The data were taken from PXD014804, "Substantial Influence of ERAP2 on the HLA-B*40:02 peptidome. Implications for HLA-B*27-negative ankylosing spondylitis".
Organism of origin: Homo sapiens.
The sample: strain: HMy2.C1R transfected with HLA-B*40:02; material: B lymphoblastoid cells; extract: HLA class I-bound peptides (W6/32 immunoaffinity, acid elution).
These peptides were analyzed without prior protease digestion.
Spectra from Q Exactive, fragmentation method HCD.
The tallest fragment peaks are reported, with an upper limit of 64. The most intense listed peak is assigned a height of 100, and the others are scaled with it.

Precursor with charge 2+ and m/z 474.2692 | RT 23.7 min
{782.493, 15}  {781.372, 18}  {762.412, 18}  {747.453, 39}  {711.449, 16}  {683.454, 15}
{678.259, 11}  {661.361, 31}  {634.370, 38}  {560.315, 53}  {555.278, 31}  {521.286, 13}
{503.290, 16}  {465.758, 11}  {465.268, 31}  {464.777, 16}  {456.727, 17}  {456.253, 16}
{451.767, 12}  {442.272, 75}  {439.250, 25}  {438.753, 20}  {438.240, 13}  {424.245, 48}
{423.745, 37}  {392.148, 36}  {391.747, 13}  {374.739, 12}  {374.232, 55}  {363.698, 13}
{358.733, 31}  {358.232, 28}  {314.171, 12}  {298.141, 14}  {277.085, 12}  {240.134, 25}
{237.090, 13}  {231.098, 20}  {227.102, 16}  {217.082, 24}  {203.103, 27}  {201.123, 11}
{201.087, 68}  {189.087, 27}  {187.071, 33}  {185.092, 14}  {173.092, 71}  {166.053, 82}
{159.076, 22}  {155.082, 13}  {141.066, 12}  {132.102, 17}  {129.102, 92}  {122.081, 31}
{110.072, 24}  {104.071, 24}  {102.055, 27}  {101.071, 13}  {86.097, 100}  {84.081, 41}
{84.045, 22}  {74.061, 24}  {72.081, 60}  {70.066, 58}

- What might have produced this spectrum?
  AEILRKAM(+15.99) [0.99]

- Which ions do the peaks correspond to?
  y1 (166.053), y2 (237.090), y4 (521.286), y5 (634.370), y6 (747.453), y6^2+ (374.232), y7^2+ (438.753), b2 (201.087), b3 (314.171), b6 (711.449), b7 (782.493), b7^2+ (391.747), a2 (173.092), a6 (683.454), parent-CH4SO^2+ (442.272), parent-H2O^2+ (465.268), parent-NH3^2+ (465.758), Imm-E-H2O (84.045), Imm-K-NH3 (84.081), Imm-L/I (86.097), Imm-E (102.055)

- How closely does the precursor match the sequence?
  The deviation from the calculated m/z of 474.2708 is -3.3 ppm.

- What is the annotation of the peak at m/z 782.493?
  It is b7 at m/z 782.493: the first 7 residues (AEILRKA), charge 1+.

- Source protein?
  Annexin A7 (ANXA7, P20073), residues 191 to 198.